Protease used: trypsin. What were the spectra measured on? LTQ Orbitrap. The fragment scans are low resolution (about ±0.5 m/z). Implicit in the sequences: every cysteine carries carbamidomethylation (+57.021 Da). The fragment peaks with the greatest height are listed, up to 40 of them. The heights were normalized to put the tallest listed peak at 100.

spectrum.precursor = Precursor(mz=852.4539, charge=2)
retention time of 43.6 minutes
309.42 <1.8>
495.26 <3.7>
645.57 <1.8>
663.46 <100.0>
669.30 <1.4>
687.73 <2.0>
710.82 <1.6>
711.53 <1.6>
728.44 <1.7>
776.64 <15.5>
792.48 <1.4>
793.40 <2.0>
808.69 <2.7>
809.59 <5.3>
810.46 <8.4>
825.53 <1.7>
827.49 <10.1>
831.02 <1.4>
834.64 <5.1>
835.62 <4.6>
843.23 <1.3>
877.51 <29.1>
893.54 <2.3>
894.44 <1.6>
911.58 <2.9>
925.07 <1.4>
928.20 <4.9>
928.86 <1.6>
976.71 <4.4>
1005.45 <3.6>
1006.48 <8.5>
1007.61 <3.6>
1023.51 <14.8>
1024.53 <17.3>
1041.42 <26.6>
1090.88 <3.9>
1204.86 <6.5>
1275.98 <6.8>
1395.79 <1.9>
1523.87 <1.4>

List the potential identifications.
SELVANNVTLPAGEQR[Label:13C(6)]
Posterior probability: 0.99

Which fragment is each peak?
495.26: y4
663.46: y6
728.44: b7
776.64: y7
809.59: b8-H2O
810.46: b8-NH3
827.49: b8
877.51: y8
911.58: b9-NH3
976.71: y9
1023.51: b10-H2O
1024.53: b10-NH3
1041.42: b10
1090.88: y10
1204.86: y11
1275.98: y12
1395.79: b14
1523.87: b15

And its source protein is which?
Lamina-associated polypeptide 2, isoforms alpha/zeta (Tmpo, Q61033), residues 18 to 33.

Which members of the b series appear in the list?
b7, b8, b10, b14 and b15.